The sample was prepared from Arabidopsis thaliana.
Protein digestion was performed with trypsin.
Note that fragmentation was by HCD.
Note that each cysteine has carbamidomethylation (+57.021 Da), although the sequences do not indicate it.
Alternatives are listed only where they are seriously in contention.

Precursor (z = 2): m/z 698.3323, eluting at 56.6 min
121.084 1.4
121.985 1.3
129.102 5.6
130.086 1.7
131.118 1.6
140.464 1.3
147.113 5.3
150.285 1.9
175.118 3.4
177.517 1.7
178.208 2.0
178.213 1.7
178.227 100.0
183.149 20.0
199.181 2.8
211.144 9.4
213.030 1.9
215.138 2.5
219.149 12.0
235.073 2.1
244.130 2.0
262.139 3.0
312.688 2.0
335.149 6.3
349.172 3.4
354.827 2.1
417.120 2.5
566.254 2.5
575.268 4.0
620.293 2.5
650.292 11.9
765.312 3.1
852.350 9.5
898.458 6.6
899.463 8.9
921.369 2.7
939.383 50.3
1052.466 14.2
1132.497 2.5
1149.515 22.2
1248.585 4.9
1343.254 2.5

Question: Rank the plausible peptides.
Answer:
1. FVPLSSDSVECR, probability 99%

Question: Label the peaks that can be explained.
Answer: 939.383 [y8], 1149.515 [y10], 183.149 [int PL-CO], 1052.466 [y9], 219.149 [a2], 650.292 [y5], 852.350 [y7], 211.144 [int PL], 335.149 [y2], 1248.585 [y11], 575.268 [y10++], 175.118 [y1], 765.312 [y6], 921.369 [y8-H2O], 1132.497 [y10-NH3], 566.254 [y10-H2O++]